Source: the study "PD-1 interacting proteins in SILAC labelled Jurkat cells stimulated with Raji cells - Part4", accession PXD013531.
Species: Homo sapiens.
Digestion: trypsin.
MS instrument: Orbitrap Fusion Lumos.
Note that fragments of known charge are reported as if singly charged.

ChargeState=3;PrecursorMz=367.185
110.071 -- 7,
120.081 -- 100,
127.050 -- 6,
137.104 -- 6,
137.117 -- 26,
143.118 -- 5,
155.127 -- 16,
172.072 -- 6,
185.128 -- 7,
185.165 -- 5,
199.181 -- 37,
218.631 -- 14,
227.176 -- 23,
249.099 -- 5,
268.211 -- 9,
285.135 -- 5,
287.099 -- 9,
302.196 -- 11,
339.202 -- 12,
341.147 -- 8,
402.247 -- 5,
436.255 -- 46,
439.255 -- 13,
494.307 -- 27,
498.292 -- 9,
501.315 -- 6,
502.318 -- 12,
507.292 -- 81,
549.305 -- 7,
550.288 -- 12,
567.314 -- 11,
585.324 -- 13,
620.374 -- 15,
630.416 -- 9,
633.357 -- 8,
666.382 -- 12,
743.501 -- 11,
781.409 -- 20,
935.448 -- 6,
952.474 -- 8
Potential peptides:
1. FGNDVQHFK[+8.0142] [near certain, 99%]
Modifications: a heavy SILAC label on K9; Molecular formula: C44[13C]6H70N12[15N]2O14; Matched intensity: 40%; Bond coverage: 7 of 8; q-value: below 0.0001; Protein match: Growth factor receptor-bound protein 2 (GRB2, P62993); Observed mass: 1098.533 Da; Order not shown by the fragments: G2-N3
Fragment ions:
110.071 -- 7 H immonium,
120.081 -- 100 F immonium,
127.050 -- 6 ?,
137.104 -- 6 ?,
137.117 -- 26 y1-H2O,
143.118 -- 5 ?,
155.127 -- 16 y1,
172.072 -- 6 ?,
185.128 -- 7 ?,
185.165 -- 5 ?,
199.181 -- 37 ?,
218.631 -- 14 ?,
227.176 -- 23 ?,
249.099 -- 5 ?,
268.211 -- 9 ?,
285.135 -- 5 ?,
287.099 -- 9 internal GND,
302.196 -- 11 y2,
339.202 -- 12 ?,
341.147 -- 8 ?,
402.247 -- 5 ?,
436.255 -- 46 ?,
439.255 -- 13 y3,
494.307 -- 27 ?,
498.292 -- 9 ?,
501.315 -- 6 ?,
502.318 -- 12 ?,
507.292 -- 81 ?,
549.305 -- 7 y4-H2O,
550.288 -- 12 y4-NH3,
567.314 -- 11 y4,
585.324 -- 13 ?,
620.374 -- 15 ?,
630.416 -- 9 ?,
633.357 -- 8 ?,
666.382 -- 12 y5,
743.501 -- 11 ?,
781.409 -- 20 y6,
935.448 -- 6 y8-NH3,
952.474 -- 8 y8